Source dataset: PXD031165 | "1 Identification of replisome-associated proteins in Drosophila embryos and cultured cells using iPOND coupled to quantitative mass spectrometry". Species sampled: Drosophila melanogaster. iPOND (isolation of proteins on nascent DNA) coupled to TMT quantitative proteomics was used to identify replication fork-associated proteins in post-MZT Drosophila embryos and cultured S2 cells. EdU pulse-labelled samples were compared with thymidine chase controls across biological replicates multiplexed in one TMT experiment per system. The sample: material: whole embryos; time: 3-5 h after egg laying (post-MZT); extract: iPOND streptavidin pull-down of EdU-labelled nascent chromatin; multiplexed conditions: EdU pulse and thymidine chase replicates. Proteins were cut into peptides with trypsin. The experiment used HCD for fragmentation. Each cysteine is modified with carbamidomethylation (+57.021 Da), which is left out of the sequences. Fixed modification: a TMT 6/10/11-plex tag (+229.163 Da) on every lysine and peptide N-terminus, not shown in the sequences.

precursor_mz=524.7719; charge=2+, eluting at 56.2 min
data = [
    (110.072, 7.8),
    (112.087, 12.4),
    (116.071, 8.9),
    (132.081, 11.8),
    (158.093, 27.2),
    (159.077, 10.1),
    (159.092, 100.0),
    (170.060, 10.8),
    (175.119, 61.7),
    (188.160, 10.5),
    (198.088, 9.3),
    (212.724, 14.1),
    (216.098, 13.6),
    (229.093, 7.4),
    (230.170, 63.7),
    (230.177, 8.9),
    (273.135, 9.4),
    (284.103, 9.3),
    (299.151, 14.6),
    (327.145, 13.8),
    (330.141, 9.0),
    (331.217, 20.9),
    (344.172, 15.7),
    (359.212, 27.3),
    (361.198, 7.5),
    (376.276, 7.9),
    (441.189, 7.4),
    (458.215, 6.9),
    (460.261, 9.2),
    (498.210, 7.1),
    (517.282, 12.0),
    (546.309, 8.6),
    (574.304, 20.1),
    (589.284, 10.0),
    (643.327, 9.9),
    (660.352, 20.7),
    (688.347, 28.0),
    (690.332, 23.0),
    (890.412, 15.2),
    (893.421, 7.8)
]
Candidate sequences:
* ETGGNWR: 0.99
Mods: only the fixed ones; Molecular formula: C42[13C]4H70N13[15N]O14; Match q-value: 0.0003; Protein's organism: Drosophila melanogaster; Residues the ladder does not order: none
Fragment matches:
112.087	immonium R-NH3
158.093	y1-NH3
159.077	int. TG
159.092	immonium W
175.119	y1
198.088	int. TGG-H2O
216.098	int. TGG
229.093	int. GGN
230.170	intact tag
330.141	int. TGGN
331.217	a1
344.172	y2-NH3
359.212	b1
361.198	y2
458.215	y3-NH3
460.261	b2
517.282	b3
546.309	a4
574.304	b4
589.284	y5
660.352	a5
688.347	b5
690.332	y6